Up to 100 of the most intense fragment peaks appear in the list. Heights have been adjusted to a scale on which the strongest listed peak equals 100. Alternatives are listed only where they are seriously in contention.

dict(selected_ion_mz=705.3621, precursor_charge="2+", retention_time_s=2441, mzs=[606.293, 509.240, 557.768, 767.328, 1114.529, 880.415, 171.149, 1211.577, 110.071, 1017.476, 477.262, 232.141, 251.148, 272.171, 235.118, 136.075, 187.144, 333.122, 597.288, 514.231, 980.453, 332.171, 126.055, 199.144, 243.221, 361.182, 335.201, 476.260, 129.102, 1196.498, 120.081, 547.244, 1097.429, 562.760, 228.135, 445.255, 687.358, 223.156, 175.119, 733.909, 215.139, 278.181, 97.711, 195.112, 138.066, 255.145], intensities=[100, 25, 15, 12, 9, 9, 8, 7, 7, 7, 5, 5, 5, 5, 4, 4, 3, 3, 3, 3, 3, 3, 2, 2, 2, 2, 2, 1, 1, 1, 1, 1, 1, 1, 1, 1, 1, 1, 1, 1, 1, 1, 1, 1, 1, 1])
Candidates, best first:
1) VVPPHLGYGEEGR (high, 99%)
PTMs: none
Chemical formula: C63H96N18O19
Precursor error: -0.2 ppm
Explained intensity: 84%
Protein's organism: Homo sapiens
Order not fixed by the main ion series: G7-Y8, G9-E10
Annotated peaks:
ion	m/z
imm. H	110.07
imm. Y	136.08
a2	171.15
y1	175.12
PP internal	195.11
b2	199.14
HL-CO internal	223.16
y2	232.14
PH internal	235.12
HL internal	251.15
b3-H2O	278.18
PPH internal	332.17
y3	361.18
PPHL internal	445.26
y9++	509.24
y5	547.24
y10++	557.77
y11-H2O++	597.29
y11++	606.29
y7	767.33
y8	880.42
y9	1017.48
y10	1114.53
y11	1211.58

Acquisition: The sample was obtained from Homo sapiens. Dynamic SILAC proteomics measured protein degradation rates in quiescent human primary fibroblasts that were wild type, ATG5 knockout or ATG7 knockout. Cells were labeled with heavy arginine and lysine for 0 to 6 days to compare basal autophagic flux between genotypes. Recorded for this sample: strain: HCA2-hTert; material: primary fibroblasts; genotype: ATG7 knockout; treatment: heavy SILAC labeling (13C6 Arg, 13C6 Lys); time: 4 days of labeling; medium: SILAC MEM with 15% dialyzed FBS; setting: confluent quiescent culture. Method used for fragmentation: HCD.